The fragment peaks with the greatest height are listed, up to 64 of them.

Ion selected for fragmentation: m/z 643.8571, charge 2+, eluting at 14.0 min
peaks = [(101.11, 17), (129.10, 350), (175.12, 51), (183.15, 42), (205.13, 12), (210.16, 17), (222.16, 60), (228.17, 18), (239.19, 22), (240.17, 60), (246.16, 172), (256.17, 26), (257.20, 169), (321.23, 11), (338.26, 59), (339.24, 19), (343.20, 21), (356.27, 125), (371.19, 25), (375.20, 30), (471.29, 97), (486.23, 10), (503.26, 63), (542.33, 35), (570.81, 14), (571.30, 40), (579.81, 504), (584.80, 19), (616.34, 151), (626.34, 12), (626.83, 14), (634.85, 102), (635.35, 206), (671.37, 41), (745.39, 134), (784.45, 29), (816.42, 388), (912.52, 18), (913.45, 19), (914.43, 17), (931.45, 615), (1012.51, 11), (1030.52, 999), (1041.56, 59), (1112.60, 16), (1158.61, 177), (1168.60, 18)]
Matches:
* KKVDAELQEAR, 99%
Modified residues: none | Precursor mass error: +0.5 ppm | Matched intensity: 88% | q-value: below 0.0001 | Protein: ATP synthase subunit b', chloroplastic (KIW84_020201, A0A9D5B718) | Protein's organism: Pisum sativum | Observed mass: 1285.700 Da
Labelled peaks: 175.12 (y1) | 246.16 (y2) | 375.20 (y3) | 503.26 (y4) | 616.34 (y5) | 745.39 (y6) | 816.42 (y7) | 931.45 (y8) | 1030.52 (y9) | 1158.61 (y10) | 579.81 (y10++) | 257.20 (b2) | 356.27 (b3) | 471.29 (b4) | 542.33 (b5) | 671.37 (b6) | 784.45 (b7) | 912.52 (b8) | 1041.56 (b9) | 1112.60 (b10) | 486.23 (y4-NH3) | 914.43 (y8-NH3) | 1012.51 (y9-H2O) | 570.81 (y10-H2O++) | 571.30 (y10-NH3++) | 239.19 (b2-H2O) | 240.17 (b2-NH3) | 338.26 (b3-H2O) | 339.24 (b3-NH3) | 101.11 (a1) | 634.85 (prec-H2O++) | 635.35 (prec-NH3++) | 228.17 (internal KV) | 343.20 (internal KVD) | 371.19 (internal ELQ)

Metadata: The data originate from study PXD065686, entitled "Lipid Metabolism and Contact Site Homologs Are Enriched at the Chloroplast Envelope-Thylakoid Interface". Species sampled: Lathyrus oleraceus. Sample details: material: chloroplast membrane fraction; extract: sucrose gradient membrane fraction, in-gel tryptic digest. The digesting enzyme was trypsin. The instrument was Orbitrap Eclipse.